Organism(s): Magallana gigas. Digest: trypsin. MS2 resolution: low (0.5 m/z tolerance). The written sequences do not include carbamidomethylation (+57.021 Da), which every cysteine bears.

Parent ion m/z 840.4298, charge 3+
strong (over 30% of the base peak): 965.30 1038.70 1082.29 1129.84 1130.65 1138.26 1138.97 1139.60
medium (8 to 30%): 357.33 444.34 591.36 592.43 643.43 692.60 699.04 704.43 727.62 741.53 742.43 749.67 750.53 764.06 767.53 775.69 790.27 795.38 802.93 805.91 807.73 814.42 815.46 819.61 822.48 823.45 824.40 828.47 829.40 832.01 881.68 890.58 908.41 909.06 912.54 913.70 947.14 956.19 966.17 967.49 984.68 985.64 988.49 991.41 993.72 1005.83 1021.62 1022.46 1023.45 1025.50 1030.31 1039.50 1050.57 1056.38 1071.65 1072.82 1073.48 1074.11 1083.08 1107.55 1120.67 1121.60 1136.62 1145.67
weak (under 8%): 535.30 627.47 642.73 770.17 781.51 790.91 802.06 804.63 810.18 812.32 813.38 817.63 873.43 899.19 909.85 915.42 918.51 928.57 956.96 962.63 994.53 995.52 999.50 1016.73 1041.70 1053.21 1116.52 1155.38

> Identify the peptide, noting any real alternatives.
KGSLNLEGLQEDVDMDALFSIPK
ID confidence: 0.99

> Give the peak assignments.
m/z 357.33: y3+
m/z 444.34: y4+
m/z 591.36: y5+
m/z 704.43: y6+
m/z 890.58: y8+
m/z 1021.62: y9+
m/z 1136.62: y10+
m/z 804.63: y14++
m/z 912.54: b9+
m/z 692.60: b13++
m/z 815.46: b15++
m/z 908.41: b17++
m/z 965.30: b18++
m/z 1038.70: b19++
m/z 1082.29: b20++
m/z 1138.97: b21++
m/z 781.51: b8-H2O+
m/z 1129.84: b21-H2O++
m/z 592.43: y5+ 13C
m/z 1022.46: y9+ 13C

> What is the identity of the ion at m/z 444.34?
The peak at m/z 444.34 comes from y4+, that is, the last 4 residues (SIPK), charge 1+.